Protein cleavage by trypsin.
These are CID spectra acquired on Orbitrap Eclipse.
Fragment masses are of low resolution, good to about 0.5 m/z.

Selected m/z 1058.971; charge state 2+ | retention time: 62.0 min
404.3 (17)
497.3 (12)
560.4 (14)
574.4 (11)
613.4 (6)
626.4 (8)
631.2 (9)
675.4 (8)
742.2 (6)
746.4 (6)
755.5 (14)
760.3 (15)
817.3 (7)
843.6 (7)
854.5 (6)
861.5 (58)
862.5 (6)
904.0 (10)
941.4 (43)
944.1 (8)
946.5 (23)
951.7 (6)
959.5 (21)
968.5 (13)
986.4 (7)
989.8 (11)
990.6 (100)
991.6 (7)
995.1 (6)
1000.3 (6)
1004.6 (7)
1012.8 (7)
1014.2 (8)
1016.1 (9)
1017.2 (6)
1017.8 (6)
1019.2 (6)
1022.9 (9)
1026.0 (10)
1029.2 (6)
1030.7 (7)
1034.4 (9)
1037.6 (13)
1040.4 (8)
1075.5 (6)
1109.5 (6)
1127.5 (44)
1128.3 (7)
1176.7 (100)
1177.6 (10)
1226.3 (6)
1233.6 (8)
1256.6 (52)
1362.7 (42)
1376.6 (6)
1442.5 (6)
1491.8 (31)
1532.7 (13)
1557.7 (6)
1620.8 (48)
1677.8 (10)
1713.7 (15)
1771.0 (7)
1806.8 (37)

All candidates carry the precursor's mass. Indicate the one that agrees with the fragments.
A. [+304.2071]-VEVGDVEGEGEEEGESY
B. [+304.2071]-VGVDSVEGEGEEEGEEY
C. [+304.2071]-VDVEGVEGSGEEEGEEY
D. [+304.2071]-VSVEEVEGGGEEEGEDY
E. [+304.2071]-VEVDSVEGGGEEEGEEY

Option B, [+304.2071]-VGVDSVEGEGEEEGEEY. The b and y ion matches total 3 for A, 21 for B, 14 for C, 3 for D and 13 for E.

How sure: firm
Interpreted peaks: y4+ 497.3 | y5+ +E 626.4 | y6+ +E 755.5 | y8+ +GE 941.4 | y10+ +GE 1127.5 | y11+ +E 1256.6 | y13+ +SV 1442.5 | y14+ +D 1557.7 | y16+ +GV 1713.7 | b1+ +[+304.2071]-V 404.3 | b3+ +GV 560.4 | b4+ +D 675.4 | b6+ +SV 861.5 | b7+ +E 990.6 | b9+ +GE 1176.7 | b10+ +G 1233.6 | b11+ +E 1362.7 | b12+ +E 1491.8 | b13+ +E 1620.8 | b14+ +G 1677.8 | b15+ +E 1806.8 | y10-H2O+ 1109.5 | b6-H2O+ 843.6 | b6+ iso1 862.5 | b7+ iso1 991.6 | y10+ iso1 1128.3 | b9+ iso1 1177.6